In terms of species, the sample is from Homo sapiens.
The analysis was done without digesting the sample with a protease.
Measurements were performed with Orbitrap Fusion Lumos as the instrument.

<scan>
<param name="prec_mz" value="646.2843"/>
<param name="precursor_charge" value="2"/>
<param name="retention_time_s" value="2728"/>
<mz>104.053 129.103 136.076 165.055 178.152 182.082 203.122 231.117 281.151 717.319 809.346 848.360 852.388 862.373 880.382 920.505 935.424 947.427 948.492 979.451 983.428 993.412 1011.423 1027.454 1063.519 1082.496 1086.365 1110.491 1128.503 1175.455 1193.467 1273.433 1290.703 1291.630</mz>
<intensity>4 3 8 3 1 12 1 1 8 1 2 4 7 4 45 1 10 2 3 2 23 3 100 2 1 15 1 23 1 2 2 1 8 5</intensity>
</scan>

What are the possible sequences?
YTERDGSAMVY
Probability: 99%

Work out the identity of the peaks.
1011.423 b9; 880.382 b8; 1110.491 b10; 983.428 a9; 1082.496 a10; 182.082 y1; 281.151 y2; 136.076 imm. Y; 852.388 a8; 104.053 imm. M; 862.373 b8-H2O; 993.412 b9-H2O; 809.346 b7; 1027.454 y9; 203.122 int(MV-CO); 231.117 int(MV); 1128.503 y10

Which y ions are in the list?
y1, y2, y9 and y10.

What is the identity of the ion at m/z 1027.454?
m/z 1027.454 is due to y9, that is, the last 9 residues (ERDGSAMVY), charge 1+.